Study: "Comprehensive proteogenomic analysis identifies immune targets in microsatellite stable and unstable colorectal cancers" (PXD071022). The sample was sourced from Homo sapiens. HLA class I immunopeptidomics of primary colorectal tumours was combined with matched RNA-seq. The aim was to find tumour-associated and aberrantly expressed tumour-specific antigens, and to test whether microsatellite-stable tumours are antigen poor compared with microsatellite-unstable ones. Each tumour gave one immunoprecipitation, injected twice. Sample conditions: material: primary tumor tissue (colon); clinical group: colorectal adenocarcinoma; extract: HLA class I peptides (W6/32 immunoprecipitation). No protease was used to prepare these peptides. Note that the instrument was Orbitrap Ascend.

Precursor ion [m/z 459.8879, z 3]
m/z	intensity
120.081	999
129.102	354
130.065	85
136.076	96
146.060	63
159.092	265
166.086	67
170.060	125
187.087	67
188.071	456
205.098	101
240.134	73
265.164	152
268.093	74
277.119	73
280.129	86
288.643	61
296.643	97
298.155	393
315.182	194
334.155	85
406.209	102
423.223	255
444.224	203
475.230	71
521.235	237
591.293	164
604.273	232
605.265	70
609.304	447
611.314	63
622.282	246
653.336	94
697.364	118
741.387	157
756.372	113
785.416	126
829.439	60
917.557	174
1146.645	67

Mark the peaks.
166.09 → y1
423.22 → y3
609.30 → y4
756.37 → y5
406.21 → b3
521.24 → b4
622.28 → b5
277.12 → y2-H2O
591.29 → y4-H2O
296.64 → y4-NH3²⁺
604.27 → b5-H2O
315.18 → internal WK
334.16 → internal FW
444.22 → internal WKE
120.08 → F immonium
136.08 → Y immonium
159.09 → W immonium

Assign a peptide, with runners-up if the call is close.
KYNDTFWKEF (prob. 99%)